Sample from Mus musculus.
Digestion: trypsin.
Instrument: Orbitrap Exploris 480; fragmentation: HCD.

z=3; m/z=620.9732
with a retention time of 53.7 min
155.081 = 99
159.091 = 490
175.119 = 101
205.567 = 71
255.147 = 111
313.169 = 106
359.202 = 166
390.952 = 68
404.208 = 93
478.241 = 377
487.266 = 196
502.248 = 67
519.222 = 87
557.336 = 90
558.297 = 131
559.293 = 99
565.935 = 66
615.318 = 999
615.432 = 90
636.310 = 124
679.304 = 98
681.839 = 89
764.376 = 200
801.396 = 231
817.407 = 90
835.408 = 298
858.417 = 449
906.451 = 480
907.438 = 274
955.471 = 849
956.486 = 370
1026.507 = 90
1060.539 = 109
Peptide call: GAVEAAHQAAPGWGAQSPR - almost certain, 99%
Molecular formula: C80H121N27O25 | Explained intensity: 79% | Bond coverage: 13 of 18 | Observed mass: 1859.898 Da | Residues the ladder does not order: G1-V3, E4-A6, S17-P18
Identified fragments: 155.081 -> internal PG, 159.091 -> immonium W, 175.119 -> y1, 255.147 -> y2-NH3, 359.202 -> y3, 478.241 -> y9++, 487.266 -> y4, 502.248 -> b11++, 558.297 -> y5, 615.318 -> y6, 636.310 -> b7, 679.304 -> b15-NH3++, 681.839 -> y13++, 764.376 -> b8, 801.396 -> y7, 817.407 -> y16++, 835.408 -> b9, 858.417 -> y8, 906.451 -> b10, 955.471 -> y9, 1026.507 -> y10